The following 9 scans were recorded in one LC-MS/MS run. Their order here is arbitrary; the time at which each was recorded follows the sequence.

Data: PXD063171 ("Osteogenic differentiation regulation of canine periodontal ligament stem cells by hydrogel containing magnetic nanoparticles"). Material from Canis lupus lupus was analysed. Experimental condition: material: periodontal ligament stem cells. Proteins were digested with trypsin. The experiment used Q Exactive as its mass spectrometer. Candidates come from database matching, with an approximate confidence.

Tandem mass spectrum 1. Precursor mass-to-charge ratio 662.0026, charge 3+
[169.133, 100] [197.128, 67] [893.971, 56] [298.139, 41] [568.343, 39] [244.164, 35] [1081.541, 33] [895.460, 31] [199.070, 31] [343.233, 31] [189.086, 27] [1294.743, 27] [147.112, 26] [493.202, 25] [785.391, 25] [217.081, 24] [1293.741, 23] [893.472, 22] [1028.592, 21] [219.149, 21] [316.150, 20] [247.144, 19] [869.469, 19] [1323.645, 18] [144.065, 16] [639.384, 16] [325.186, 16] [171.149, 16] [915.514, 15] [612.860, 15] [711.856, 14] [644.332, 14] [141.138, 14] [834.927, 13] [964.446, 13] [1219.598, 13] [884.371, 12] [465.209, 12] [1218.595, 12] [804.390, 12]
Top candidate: DTVVFVNQWSVNHDPVK (very strong, 99%)
Marked peaks: 147.112 y1, 189.086 a2, 199.070 b2-H2O, 217.081 b2, 298.139 b3-H2O, 316.150 b3, 343.233 y3, 711.856 y12++, 785.391 y13++, 834.927 y14++, 895.460 y8, 1081.541 y9, 1323.645 y11
Elution time: 27.3 minutes

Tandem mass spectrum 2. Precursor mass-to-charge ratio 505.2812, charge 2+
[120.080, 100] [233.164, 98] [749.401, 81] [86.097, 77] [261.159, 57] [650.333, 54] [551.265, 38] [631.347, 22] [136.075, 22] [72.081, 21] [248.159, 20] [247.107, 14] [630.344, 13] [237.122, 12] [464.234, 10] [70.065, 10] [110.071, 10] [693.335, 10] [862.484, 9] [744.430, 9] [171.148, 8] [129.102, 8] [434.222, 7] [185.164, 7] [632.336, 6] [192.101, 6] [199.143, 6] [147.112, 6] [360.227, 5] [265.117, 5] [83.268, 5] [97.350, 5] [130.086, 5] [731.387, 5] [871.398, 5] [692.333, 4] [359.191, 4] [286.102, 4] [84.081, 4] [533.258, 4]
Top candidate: FLVVSSETK (very strong, 99%)
Marked peaks: 72.081 Imm-V, 84.081 Imm-K-NH3, 86.097 Imm-L/I, 120.080 Imm-F, 129.102 y1-H2O, 130.086 y1-NH3, 147.112 y1, 171.148 int VV-CO, 199.143 int VV, 233.164 a2, 248.159 y2, 261.159 b2, 359.191 y3-H2O, 360.227 b3, 464.234 y4, 533.258 y5-H2O, 551.265 y5, 650.333 y6, 731.387 y7-H2O, 749.401 y7, 862.484 y8
Elution time: 14.6 minutes

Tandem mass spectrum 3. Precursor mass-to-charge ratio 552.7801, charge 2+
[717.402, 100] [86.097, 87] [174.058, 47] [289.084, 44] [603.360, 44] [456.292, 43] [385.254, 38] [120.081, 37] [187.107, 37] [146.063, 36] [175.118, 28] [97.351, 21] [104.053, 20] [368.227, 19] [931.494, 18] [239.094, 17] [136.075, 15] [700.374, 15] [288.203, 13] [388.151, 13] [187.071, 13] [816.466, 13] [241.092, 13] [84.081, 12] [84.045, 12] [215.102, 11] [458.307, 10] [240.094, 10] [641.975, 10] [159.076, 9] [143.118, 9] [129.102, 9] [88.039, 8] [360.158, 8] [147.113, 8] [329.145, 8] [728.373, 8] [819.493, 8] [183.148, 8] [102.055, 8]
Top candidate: [+42.0106]-MDVNFAPLR (very strong, 99%)
Marked peaks: 86.097 Imm-L/I, 88.039 Imm-D, 104.053 Imm-M, 120.081 Imm-F, 146.063 a1, 174.058 b1, 175.118 y1, 187.107 int DV-CO, 215.102 int DV, 288.203 y2, 289.084 b2, 329.145 int DVN, 360.158 a3, 368.227 y3-NH3, 385.254 y3, 388.151 b3, 456.292 y4, 603.360 y5, 700.374 y6-NH3, 717.402 y6, 816.466 y7, 931.494 y8
Elution time: 53.9 minutes

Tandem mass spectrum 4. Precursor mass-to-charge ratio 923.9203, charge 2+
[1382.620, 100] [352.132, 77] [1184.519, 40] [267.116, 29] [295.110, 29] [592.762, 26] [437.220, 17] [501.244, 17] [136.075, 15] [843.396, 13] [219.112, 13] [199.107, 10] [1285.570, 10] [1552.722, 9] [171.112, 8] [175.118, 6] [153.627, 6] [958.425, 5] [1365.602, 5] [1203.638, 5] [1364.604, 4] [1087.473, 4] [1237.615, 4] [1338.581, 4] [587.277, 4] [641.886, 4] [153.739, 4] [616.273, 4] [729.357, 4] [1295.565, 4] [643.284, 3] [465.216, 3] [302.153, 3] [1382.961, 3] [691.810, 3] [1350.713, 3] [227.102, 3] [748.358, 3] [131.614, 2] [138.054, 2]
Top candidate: YMGLPTPEDNLDYYR (very strong, 99%)
Marked peaks: 136.075 Imm-Y, 171.112 int GL, 175.118 y1, 199.107 int PT, 227.102 int PE, 267.116 a2, 295.110 b2, 302.153 int MGL, 352.132 b3, 437.220 a4, 465.216 b4, 501.244 y3, 592.762 y9++, 616.273 y4, 643.284 y10++, 691.810 y11++, 729.357 y5, 748.358 y12++, 843.396 y6, 958.425 y7, 1087.473 y8, 1184.519 y9, 1285.570 y10, 1364.604 y11-H2O, 1365.602 y11-NH3, 1382.620 y11, 1552.722 y13
Elution time: 42.0 minutes

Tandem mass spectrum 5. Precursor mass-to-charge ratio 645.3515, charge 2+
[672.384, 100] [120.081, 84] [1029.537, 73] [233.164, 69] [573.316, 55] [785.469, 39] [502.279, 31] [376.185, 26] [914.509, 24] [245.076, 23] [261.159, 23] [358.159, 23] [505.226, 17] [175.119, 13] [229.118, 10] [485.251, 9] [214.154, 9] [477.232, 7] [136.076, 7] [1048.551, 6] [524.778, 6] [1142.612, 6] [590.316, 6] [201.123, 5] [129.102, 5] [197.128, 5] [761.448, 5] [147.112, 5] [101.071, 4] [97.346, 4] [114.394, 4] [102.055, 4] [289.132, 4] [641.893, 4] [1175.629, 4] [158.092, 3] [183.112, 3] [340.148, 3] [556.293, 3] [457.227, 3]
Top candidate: FLDEIVAPVMR (very strong, 99%)
Marked peaks: 102.055 Imm-E, 120.081 Imm-F, 158.092 y1-NH3, 175.119 y1, 197.128 int PV, 201.123 int LD-CO, 229.118 int LD, 233.164 a2, 245.076 int DE, 261.159 b2, 289.132 y2-NH3, 340.148 int LDE-H2O, 358.159 int LDE, 376.185 b3, 457.227 int DEIV, 477.232 a4, 485.251 y4-NH3, 502.279 y4, 505.226 b4, 556.293 y5-NH3, 573.316 y5, 672.384 y6, 785.469 y7, 914.509 y8, 1029.537 y9, 1142.612 y10
Elution time: 44.4 minutes

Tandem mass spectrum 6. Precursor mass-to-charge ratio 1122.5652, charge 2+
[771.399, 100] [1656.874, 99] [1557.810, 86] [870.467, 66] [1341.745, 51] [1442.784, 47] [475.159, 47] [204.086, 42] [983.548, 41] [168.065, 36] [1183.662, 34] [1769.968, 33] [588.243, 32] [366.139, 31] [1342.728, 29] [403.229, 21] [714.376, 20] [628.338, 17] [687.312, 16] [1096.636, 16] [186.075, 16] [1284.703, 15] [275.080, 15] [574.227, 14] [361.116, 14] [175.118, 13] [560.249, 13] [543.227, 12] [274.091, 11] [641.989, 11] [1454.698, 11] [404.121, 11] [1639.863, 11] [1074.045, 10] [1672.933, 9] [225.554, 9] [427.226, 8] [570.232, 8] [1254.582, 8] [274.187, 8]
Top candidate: GGC[+57.0215]EAIVDTGTSLIVGPVDEVR (very strong, 99%)
Marked peaks: 175.118 y1, 274.187 y2, 275.080 b3, 361.116 int C[+57.0215]EA, 403.229 y3, 404.121 b4, 475.159 b5, 560.249 a6, 570.232 b6-H2O, 588.243 b6, 687.312 b7, 714.376 y6, 771.399 y7, 870.467 y8, 983.548 y9, 1096.636 y10, 1183.662 y11, 1284.703 y12, 1341.745 y13, 1442.784 y14, 1557.810 y15, 1639.863 y16-NH3, 1656.874 y16, 1769.968 y17
Elution time: 50.4 minutes

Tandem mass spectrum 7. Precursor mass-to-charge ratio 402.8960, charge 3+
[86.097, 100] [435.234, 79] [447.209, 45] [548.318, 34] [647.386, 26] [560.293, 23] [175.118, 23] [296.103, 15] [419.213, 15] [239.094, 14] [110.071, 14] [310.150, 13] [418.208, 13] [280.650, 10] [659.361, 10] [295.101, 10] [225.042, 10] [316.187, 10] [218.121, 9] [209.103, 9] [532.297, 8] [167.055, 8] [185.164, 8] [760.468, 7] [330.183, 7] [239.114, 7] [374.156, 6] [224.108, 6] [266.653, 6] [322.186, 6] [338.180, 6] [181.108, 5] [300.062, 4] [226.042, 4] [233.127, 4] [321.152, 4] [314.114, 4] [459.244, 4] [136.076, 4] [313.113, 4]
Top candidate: THAHIVIPYR (very strong, 99%)
Marked peaks: 86.097 Imm-L/I, 110.071 Imm-H, 136.076 Imm-Y, 175.118 y1, 181.108 int HA-CO, 209.103 int HA, 218.121 y3++, 224.108 b4++, 239.114 b2, 280.650 b5++, 310.150 b3, 321.152 y2-NH3, 322.186 int AHI, 330.183 b6++, 338.180 y2, 418.208 y3-NH3, 419.213 a4, 435.234 y3, 447.209 b4, 459.244 int HAHI, 532.297 a5, 548.318 y4, 560.293 b5, 647.386 y5, 659.361 b6, 760.468 y6
Elution time: 10.8 minutes

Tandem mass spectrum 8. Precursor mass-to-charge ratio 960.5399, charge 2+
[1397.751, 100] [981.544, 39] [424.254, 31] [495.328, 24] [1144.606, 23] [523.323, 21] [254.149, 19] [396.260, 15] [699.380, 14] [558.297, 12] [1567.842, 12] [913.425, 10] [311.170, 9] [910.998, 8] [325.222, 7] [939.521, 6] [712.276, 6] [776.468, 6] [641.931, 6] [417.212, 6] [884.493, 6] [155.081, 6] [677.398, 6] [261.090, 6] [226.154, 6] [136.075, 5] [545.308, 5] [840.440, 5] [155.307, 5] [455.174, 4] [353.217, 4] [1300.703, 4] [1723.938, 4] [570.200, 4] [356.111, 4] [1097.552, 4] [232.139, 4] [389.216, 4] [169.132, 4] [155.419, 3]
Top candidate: VPGVGLPGVYPGGVLPGTGAR (very strong, 99%)
Marked peaks: 136.075 Imm-Y, 155.081 int PG, 169.132 a2, 226.154 a3, 254.149 b3, 311.170 int PGVG, 325.222 a4, 353.217 b4, 417.212 int PGVY, 424.254 int PGVGL, 495.328 a6, 523.323 b6, 558.297 y6, 677.398 b8, 699.380 y15++, 776.468 b9, 884.493 y10, 910.998 y20++, 939.521 b10, 981.544 y11, 1144.606 y12, 1300.703 y14, 1397.751 y15, 1567.842 y17, 1723.938 y19
Elution time: 46.5 minutes

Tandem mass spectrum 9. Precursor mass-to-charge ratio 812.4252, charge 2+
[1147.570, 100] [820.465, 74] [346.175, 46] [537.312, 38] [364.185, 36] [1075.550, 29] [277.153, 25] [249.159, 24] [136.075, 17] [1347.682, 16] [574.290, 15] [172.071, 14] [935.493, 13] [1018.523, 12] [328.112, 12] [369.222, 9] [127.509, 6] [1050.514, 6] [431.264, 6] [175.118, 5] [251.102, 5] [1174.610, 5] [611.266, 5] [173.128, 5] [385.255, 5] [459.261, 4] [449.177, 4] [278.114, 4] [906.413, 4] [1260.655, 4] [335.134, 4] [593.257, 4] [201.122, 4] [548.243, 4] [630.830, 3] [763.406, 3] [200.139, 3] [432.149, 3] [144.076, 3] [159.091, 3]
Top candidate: IYSLPDDPSVPAPPR (very strong, 99%)
Marked peaks: 136.075 Imm-Y, 173.128 int SL-CO, 175.118 y1, 201.122 int SL, 249.159 a2, 251.102 int YS, 277.153 b2, 328.112 int PDD, 346.175 b3-H2O, 364.185 b3, 369.222 y3, 459.261 b4-H2O, 537.312 y5, 574.290 y11++, 611.266 int PDDPSV, 630.830 y12++, 820.465 y8, 935.493 y9, 1050.514 y10, 1147.570 y11, 1260.655 y12, 1347.682 y13
Elution time: 24.5 minutes